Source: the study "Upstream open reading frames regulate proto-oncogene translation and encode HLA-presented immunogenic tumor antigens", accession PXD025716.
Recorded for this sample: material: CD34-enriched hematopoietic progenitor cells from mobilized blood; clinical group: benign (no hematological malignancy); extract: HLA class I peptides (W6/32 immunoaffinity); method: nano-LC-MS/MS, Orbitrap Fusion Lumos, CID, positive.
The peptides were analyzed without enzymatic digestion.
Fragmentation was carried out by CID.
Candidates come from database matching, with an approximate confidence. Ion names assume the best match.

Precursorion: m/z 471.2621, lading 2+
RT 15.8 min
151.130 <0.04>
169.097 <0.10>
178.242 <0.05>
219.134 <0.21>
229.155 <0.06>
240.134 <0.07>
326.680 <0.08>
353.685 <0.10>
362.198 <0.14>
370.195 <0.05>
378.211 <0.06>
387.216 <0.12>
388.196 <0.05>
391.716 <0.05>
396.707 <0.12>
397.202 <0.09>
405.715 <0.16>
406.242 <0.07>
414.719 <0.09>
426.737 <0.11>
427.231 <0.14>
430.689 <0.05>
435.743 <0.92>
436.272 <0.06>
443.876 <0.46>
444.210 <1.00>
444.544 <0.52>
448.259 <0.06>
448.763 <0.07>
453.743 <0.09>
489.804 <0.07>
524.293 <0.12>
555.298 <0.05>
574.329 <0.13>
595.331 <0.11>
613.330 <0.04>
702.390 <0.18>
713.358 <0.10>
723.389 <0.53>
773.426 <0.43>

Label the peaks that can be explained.
219.134 is y2 +SL, 574.329 is y5 +RAQ, 702.390 is y6 +Q, 773.426 is y7 +A, 387.216 is y7++, 435.743 is y8++ +P, 169.097 is b2 +AP, 240.134 is b3 +A, 524.293 is b5 +QR, 595.331 is b6 +A, 723.389 is b7 +Q, 362.198 is b7++, 405.715 is b8++ +S, 378.211 is y7-H2O++, 426.737 is y8-H2O++, 427.231 is y8-NH3++, 353.685 is b7-NH3++, 396.707 is b8-H2O++, 397.202 is b8-NH3++

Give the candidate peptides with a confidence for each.
APAQRAQSL
Match probability: 99%
Not ruled out: none in contention

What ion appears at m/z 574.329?
m/z 574.329 is identified as y5, representing the last 5 residues (RAQSL), charge 1+.

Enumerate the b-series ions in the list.
b2, b3, b5, b6, b7 and b8.